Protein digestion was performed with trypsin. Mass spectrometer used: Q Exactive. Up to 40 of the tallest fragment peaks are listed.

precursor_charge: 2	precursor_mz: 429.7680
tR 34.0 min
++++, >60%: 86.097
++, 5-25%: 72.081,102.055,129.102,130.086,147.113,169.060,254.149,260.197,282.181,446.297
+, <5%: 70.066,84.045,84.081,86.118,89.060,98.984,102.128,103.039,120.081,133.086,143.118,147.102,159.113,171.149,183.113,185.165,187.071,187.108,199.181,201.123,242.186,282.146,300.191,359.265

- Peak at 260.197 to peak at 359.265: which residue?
  The spacing of 99.068 matches valine (V), whose residue mass is 99.068.

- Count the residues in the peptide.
  Length: 8 residues.

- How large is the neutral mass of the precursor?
  Using (m/z − 1.00728) × 2, the mass is 857.521 Da.

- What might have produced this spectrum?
  EGILSVIK
Probability: 99%

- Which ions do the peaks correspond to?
  immonium V 72.081; immonium E-H2O 84.045; immonium K-NH3 84.081; immonium L/I 86.097; a1 102.055; y1-H2O 129.102; y1-NH3 130.086; y1 147.113; int SV-CO 159.113; b2-H2O 169.060; int LS-H2O 183.113; b2 187.071; int SV 187.108; int LS 201.123; y2-H2O 242.186; y2 260.197; b3-H2O 282.146; int LSV-H2O 282.181; int LSV 300.191; y3 359.265; y4 446.297

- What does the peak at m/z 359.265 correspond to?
  m/z 359.265 represents y3, namely the last 3 residues (VIK), charge 1+.

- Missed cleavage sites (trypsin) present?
  No.

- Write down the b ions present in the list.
  b2.